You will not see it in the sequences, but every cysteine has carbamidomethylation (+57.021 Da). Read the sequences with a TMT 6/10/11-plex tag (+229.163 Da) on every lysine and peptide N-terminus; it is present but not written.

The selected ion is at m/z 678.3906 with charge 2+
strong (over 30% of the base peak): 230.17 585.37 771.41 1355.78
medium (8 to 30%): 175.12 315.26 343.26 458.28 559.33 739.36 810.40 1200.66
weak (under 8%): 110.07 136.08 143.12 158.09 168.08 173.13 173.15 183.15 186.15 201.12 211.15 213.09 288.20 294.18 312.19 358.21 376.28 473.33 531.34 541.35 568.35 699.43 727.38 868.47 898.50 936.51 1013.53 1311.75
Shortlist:
1. IDTPDPLTVR [confident]
PTMs: only the fixed ones; Molecular formula: C57[13C]4H103N14[15N]O19; Calculated monoisotopic mass: 1354.7659 Da; Explained intensity: 77%; Bonds covered: 6 of 9; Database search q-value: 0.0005; Source protein: ABC transporter substrate-binding protein (H16_A2642, Q0K8E7); Position in protein: 153-162; Protein's organism: Cupriavidus necator
Fragment assignments:
- y1-NH3, 158.09
- internal-TV-CO, 173.13
- y1, 175.12
- internal-PL-CO, 183.15
- internal-TV, 201.12
- internal-PL, 211.15
- internal-PD, 213.09
- intact tag, 230.17
- internal-PLT-H2O, 294.18
- internal-PLT, 312.19
- a1, 315.26
- b1, 343.26
- y3-NH3, 358.21
- b2, 458.28
- a3, 531.34
- b3, 559.33
- y5-NH3, 568.35
- y5, 585.37
- b5, 771.41
- b6, 868.47
- y8, 898.50
- y9, 1013.53
- precursor, 1355.78

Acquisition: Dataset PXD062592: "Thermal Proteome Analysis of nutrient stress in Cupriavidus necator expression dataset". The sample derives from Cupriavidus necator H16. The peptides result from digestion with trypsin. The instrument used was Q Exactive. The software merged each recognised isotope cluster into one peak at charge 1.